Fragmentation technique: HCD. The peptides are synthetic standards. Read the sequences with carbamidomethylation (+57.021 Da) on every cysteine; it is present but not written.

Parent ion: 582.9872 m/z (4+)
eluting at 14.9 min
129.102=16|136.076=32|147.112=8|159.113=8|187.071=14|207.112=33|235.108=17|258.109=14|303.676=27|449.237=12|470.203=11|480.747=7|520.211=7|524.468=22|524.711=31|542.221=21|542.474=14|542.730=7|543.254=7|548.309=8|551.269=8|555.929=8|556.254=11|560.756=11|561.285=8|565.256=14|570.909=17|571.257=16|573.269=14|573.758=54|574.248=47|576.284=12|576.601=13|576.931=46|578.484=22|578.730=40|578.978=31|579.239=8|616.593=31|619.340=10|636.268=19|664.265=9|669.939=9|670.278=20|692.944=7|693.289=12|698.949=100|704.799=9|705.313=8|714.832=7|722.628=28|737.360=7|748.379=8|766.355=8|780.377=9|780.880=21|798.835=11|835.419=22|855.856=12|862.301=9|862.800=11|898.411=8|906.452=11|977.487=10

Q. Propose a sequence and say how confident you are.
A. YASCHNSTHCTCEDGFRAR (firm, 99%)

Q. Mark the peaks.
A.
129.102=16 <?>|136.076=32 <Imm-Y>|147.112=8 <?>|159.113=8 <?>|187.071=14 <?>|207.112=33 <a(2)>|235.108=17 <b(2)>|258.109=14 <?>|303.676=27 <y(5)^2>|449.237=12 <?>|470.203=11 <y(11)^3>|480.747=7 <?>|520.211=7 <?>|524.468=22 <?>|524.711=31 <?>|542.221=21 <y(18)^4>|542.474=14 <y(18)^4 iso1>|542.730=7 <y(18)^4 iso2>|543.254=7 <?>|548.309=8 <?>|551.269=8 <?>|555.929=8 <?>|556.254=11 <y(9)^2>|560.756=11 <?>|561.285=8 <?>|565.256=14 <?>|570.909=17 <y(14)^3>|571.257=16 <?>|573.269=14 <?>|573.758=54 <?>|574.248=47 <?>|576.284=12 <?>|576.601=13 <?>|576.931=46 <?>|578.484=22 <p-H2O^4>|578.730=40 <p-NH3^4>|578.978=31 <p-NH3^4 iso1>|579.239=8 <?>|616.593=31 <y(15)^3>|619.340=10 <?>|636.268=19 <y(10)^2>|664.265=9 <?>|669.939=9 <y(16)^3>|670.278=20 <y(16)^3 iso1>|692.944=7 <?>|693.289=12 <?>|698.949=100 <y(17)^3>|704.799=9 <y(11)^2>|705.313=8 <?>|714.832=7 <?>|722.628=28 <y(18)^3>|737.360=7 <?>|748.379=8 <?>|766.355=8 <?>|780.377=9 <?>|780.880=21 <?>|798.835=11 <y(13)^2>|835.419=22 <?>|855.856=12 <y(14)^2>|862.301=9 <b(14)^2>|862.800=11 <b(14)^2 iso1>|898.411=8 <?>|906.452=11 <?>|977.487=10 <?>